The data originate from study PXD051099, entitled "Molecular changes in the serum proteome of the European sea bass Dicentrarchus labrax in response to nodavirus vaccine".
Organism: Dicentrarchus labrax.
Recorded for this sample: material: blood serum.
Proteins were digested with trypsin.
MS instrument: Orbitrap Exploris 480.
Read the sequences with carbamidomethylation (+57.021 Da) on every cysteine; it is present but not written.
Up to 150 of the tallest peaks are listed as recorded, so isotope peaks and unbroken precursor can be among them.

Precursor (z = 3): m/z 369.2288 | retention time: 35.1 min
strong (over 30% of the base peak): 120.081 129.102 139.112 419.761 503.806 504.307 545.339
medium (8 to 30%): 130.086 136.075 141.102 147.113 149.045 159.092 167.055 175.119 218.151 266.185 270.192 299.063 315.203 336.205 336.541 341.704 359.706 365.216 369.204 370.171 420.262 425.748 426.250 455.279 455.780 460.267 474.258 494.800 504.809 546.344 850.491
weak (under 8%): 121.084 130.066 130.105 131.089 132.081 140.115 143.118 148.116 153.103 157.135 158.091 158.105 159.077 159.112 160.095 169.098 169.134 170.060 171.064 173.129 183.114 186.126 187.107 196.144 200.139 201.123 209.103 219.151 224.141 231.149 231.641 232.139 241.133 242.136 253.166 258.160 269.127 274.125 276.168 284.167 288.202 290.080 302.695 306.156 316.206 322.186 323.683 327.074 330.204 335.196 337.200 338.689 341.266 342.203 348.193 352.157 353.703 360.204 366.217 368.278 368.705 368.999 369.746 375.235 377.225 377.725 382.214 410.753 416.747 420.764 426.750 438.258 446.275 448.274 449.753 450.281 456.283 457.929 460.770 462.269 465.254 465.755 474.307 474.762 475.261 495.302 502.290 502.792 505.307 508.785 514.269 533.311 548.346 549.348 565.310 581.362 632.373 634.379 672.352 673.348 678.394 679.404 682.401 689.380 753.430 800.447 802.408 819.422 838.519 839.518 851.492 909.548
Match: none found